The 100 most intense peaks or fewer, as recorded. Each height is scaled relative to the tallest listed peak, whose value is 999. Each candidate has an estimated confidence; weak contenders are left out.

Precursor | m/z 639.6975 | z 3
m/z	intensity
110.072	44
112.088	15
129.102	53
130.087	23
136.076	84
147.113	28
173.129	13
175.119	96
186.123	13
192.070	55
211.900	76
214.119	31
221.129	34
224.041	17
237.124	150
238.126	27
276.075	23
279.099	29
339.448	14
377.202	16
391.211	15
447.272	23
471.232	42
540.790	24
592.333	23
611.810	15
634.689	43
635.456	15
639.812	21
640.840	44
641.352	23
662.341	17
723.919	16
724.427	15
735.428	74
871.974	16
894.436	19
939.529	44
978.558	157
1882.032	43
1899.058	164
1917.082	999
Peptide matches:
#1 QRADLLIESRPVLHNR, probability 90%
Elemental formula: C82H141N29O24
Precursor error: +0.1 ppm
Matched intensity: 56%
Bonds covered: 4 of 15
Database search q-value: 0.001
Source protein: Shikimate kinase (aroK, P37944)
Protein positions: 120-135
Organism: Bacillus subtilis
Observed mass: 1916.071 Da
Order taken from the database: Q1-D4, L5-E8, S9-R10, P11-N15
Identified fragments: 110.072: imm. H, 112.088: imm. R-NH3, 175.119: y1, 471.232: b4, 723.919: y12^2, 724.427: y12^2 iso1, 735.428: y6, 871.974: b15^2, 939.529: b8, 978.558: y8, 1917.082: parent

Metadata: Derived from Bacillus subtilis subsp. subtilis str. 168. Experimental condition: strain: 168. Proteins were proteolysed with trypsin. Source instrument: Q Exactive.